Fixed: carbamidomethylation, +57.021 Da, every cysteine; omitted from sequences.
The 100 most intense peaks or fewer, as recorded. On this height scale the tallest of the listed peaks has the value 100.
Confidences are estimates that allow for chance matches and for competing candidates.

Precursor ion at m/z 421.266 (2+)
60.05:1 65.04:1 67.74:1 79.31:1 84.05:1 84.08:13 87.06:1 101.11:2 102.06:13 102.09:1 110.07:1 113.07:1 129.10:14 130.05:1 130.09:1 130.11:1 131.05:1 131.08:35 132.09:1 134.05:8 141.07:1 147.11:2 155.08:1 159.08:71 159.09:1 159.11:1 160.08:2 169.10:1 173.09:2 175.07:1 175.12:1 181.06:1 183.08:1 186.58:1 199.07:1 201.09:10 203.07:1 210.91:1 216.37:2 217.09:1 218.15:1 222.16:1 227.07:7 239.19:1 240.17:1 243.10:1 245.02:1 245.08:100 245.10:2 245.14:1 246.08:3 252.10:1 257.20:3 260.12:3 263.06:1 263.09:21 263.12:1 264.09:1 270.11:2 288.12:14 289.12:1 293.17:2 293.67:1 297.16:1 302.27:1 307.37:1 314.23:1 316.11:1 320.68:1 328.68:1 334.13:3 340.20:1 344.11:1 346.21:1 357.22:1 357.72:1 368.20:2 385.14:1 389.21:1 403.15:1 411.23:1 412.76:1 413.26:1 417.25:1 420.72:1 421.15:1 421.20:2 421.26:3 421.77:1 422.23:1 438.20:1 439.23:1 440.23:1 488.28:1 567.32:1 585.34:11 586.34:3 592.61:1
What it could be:
* KKPAAGAAK, probability 90%
Chemical formula: C37H68N12O10; Calculated mass: 840.5181 Da; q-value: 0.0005; Precursor neutral mass: 840.517 Da; Residues whose order the peaks leave open: G6-A7
Fragment assignments:
129.10,y1-H2O
84.08,imm. K-NH3
585.34,y7
421.26,precursor²⁺
257.20,b2
586.34,y7 13C
101.11,a1
147.11,y1
293.17,y7²⁺
357.22,y8²⁺
240.17,b2-NH3
130.09,y1-NH3
421.77,precursor²⁺ 13C
417.25,y5
130.11,y1-H2O 13C
412.76,precursor-NH3²⁺
346.21,y4
293.67,y7²⁺ 13C
488.28,y6
239.19,b2-H2O
218.15,y2
413.26,precursor-NH3²⁺ 13C
357.72,y8²⁺ 13C

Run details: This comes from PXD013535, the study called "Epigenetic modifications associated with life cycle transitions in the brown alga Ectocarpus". Species of origin: Ectocarpus siliculosus. Experimental condition: strain: Ec32; material: histones from isolated nuclei; extract: acid-extracted histones, SDS-PAGE gel band, protease digest. The digesting enzyme was trypsin. Spectra were acquired by HCD fragmentation; the instrument was Q Exactive HF-X.